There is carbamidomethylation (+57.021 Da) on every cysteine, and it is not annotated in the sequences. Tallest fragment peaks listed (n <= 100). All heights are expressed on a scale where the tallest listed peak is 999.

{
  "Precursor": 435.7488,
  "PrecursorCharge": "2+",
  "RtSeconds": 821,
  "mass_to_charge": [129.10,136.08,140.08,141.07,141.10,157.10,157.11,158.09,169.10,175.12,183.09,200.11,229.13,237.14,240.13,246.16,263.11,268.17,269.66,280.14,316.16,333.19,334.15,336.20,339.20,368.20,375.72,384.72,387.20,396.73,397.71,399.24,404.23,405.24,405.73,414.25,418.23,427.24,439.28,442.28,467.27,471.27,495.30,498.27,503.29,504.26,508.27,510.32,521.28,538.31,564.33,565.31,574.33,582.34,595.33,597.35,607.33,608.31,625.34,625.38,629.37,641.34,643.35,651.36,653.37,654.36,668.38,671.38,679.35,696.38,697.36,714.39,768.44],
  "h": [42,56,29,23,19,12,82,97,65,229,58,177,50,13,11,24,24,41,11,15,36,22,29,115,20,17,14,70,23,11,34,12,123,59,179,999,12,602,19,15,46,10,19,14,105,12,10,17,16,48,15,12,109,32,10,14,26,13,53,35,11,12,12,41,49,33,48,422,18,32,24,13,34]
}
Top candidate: [Carbamyl]-RPAVASAR - 0.99
Modifications: carbamylation on the N-terminus
Chemical formula: C35H63N15O11
Monoisotopic mass: 869.4831 Da
Error: -0.1 ppm
Source protein: Microtubule-associated protein 4 (MAP4, P27816)
Annotation:
precursor-NH3++	427.24
y7	671.38
y1	175.12
b1	200.11
y4	404.23
y7++	336.20
y6	574.33
y5	503.29
y1-NH3	158.09
y1-H2O	157.11
internal PA	169.10
b6	625.34
y2-NH3	229.13
y7-H2O	653.37
b5	538.31
a7	668.38
b4	467.27
internal PAV	268.17
y3-NH3	316.16
y7-NH3	654.36
b7	696.38
b6-H2O	607.33
y2	246.16
y4-NH3	387.20
y3	333.19
internal PAVA	339.20
a4	439.28
internal PA-CO	141.10
b7-NH3	679.35
a5	510.32
b3	368.20
b5-NH3	521.28
b2-NH3	280.14
a6	597.35
b6-NH3	608.31
b5++	269.66

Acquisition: Taxon: Homo sapiens. Conditions of this sample: clinical group: histologically normal; time: fetal; material: ovary; extract: basic reversed-phase peptide fractionation; method: basic reversed-phase fractionation, LTQ Orbitrap Elite; fraction: 06. Digestion protease: trypsin. Fragmentation | HCD.